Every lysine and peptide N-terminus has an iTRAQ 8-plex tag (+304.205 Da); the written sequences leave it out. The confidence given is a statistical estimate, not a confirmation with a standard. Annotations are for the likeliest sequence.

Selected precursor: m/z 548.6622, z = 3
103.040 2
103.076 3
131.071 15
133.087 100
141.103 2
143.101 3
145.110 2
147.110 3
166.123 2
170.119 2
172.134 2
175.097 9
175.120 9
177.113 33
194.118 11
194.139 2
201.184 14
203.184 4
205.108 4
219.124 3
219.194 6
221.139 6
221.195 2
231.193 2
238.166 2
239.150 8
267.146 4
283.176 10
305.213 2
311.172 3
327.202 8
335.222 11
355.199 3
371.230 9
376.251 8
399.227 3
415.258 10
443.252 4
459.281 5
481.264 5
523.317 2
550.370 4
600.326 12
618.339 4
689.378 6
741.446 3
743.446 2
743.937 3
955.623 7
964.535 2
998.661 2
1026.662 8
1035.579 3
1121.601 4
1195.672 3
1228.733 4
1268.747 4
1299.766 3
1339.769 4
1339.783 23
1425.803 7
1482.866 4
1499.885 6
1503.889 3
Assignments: y_1 +R (175.120), y_5 (618.339), y_6 +A (689.378), y_8 +FK (1268.747), b_1 +A (376.251), b_2 +F (523.317), b_3 +K (955.623), b_4 +A (1026.662), b_5 +W[Oxidation] (1228.733), b_6 +A (1299.766), a_4 (998.661), intact tag (305.213)
Putative peptide: AFKAW[Oxidation]AVAR
Probability: 40%
Other candidates: other [60%]

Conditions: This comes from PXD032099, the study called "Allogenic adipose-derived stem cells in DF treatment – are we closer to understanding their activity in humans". organism=Homo sapiens. Conditions of this sample: material: wound scraping; clinical group: neuropathic diabetic foot ulcer. Proteins were cut into peptides with trypsin. Mass spectrometer: Q Exactive. These are deconvoluted peaks, so an ion of higher charge, the precursor included, can appear at its 1+ m/z.